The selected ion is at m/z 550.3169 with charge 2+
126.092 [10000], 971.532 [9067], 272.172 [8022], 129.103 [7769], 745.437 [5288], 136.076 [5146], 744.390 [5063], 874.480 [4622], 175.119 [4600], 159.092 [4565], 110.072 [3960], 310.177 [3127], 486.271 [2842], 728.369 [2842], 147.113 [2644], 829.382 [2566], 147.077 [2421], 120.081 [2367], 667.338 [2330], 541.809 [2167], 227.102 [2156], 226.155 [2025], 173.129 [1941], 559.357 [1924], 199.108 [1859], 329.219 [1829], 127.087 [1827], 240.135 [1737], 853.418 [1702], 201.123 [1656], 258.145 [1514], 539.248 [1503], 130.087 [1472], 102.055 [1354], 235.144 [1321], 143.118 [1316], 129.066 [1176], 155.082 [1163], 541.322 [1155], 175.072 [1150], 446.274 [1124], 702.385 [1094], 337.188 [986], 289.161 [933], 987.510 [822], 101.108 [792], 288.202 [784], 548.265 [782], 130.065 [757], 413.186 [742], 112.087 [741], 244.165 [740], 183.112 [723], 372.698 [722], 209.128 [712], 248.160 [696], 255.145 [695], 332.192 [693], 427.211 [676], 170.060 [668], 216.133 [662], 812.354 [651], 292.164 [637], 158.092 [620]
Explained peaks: 175.119 y1 +R, 446.274 y3 +K[Acetyl]T, 559.357 y4 +I, 745.437 y5 +W, 874.480 y6 +E, 971.532 y7 +P, 486.271 y7^2, 226.155 b2 +KP, 158.092 y1-NH3, 209.128 b2-NH3, 337.188 b3-H2O, 101.108 a1, 541.809 parent-NH3^2, 413.186 internal-PEW, 102.055 Imm-E, 112.087 Imm-R-NH3, 126.092 Imm-K(ac)-NH3, 143.118 Imm-K(ac), 159.092 Imm-W
Candidates:
1. KPEWIK[Acetyl]TR (99%)
Mods: acetylation on K6; Molecular formula: C51H82N14O13; Explained intensity: 39%; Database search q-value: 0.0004; Protein: Lipoyl synthase (lipA, Q9S2P2); Order not shown by the fragments: K6-T7

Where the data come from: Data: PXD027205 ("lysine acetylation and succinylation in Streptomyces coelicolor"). Sampled organism(s): Streptomyces coelicolor. The sample: strain: M145; material: mycelium cells; medium: TSB with 50 mM glucose; time: log phase, 2 days. Proteolysis was carried out with trypsin. Acquisition details: instrument Q Exactive HF-X, fragmentation HCD.